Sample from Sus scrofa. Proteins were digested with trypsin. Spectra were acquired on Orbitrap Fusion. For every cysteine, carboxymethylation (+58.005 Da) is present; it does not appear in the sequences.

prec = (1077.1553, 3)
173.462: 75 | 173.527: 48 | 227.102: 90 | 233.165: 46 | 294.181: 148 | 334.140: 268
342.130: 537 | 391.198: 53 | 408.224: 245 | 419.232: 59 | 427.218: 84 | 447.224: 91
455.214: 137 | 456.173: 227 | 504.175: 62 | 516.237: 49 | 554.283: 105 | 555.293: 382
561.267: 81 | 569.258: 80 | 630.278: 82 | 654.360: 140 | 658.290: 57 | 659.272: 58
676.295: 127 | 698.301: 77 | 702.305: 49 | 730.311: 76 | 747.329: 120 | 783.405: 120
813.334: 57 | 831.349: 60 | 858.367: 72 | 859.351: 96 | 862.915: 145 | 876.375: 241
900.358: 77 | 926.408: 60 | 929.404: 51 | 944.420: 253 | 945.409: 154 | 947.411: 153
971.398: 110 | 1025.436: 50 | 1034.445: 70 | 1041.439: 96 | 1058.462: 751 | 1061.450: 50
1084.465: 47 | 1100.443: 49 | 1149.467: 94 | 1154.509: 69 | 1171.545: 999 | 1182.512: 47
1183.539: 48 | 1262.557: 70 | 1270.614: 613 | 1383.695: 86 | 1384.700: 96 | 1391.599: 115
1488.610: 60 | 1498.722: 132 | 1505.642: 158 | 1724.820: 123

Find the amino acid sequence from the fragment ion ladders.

In neutral form, the 3+ precursor at m/z 1077.1553 has a mass of 3228.444 Da.

Start at 19.018 (water plus a proton) and follow the y series from the C-terminus:
y2 294.181: +275.163 = a gap, perhaps F + K
y3 408.224: +114.043 = N
y4 555.293: +147.069 = F
y5 654.360: +99.067 = V
y6 783.405: +129.045 = E
y7 944.420: +161.015 = C(+58.01)
y8 1058.462: +114.042 = N
y9 1171.545: +113.083 = L/I
y10 1270.614: +99.069 = V
y11 1383.695: +113.081 = L/I
y12 1498.722: +115.027 = D
y14 1724.820: +226.098 = a gap, perhaps E + P
The last y ion falls 1504.63 short of MH+, which corresponds to a gap of unknown composition

The b-ion series, read from the N-terminus, with a start of 1.007 (one proton):
b? 334.140: +333.133 = a gap, perhaps F + W, or M(+15.99) + W
b? 447.224: +113.084 = L/I
b? 561.267: +114.043 = N
b? 676.295: +115.028 = D
b? 747.329: +71.034 = A
b? 876.375: +129.046 = E
b? 947.411: +71.036 = A
b? 1034.445: +87.034 = S
b? 1149.467: +115.022 = D
b? 1262.557: +113.090 = L/I
b? 1391.599: +129.042 = E
b? 1505.642: +114.043 = N

What the steps support is [333.133]LNDAEASDLEN[226.098]DLVLNCEVFN[275.163]; they leave the rest open. L is written for L/I.

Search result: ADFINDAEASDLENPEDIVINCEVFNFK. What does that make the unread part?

333.133 Da is ADF, whose residues add up to 333.132.
226.098 Da is PE, whose residues add up to 226.095.
275.163 Da is FK, whose residues add up to 275.163.
Calculated mass 3228.445 Da; observed 3228.444 Da.

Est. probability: 0.99
Annotation: 1171.545 y9 | 1058.462 y8 | 1270.614 y10 | 342.130 internal PED | 555.293 y4 | 334.140 b3 | 944.420 y7 | 408.224 y3 | 876.375 b8 | 456.173 internal NPED | 1505.642 b14 | 947.411 b9 | 294.181 y2 | 862.915 y14²⁺ | 654.360 y5 | 455.214 internal PEDI | 1498.722 y12 | 676.295 b6 | 1724.820 y14 | 747.329 b7 | 783.405 y6 | 1391.599 b13 | 554.283 internal PEDIV | 1384.700 y11+i | 859.351 b8-NH3 | 1041.439 y8-NH3 | 1149.467 b11 | 447.224 b4 | 227.102 internal PE | 1383.695 y11 | 561.267 b5 | 730.311 b7-NH3 | 858.367 b8-H2O | 1034.445 b10 | 1262.557 b12 | 504.175 internal NCEV | 926.408 y7-H2O | 1488.610 b14-NH3 | 419.232 a4 | 659.272 b6-NH3 | 658.290 b6-H2O | 391.198 y3-NH3 | 929.404 b9-H2O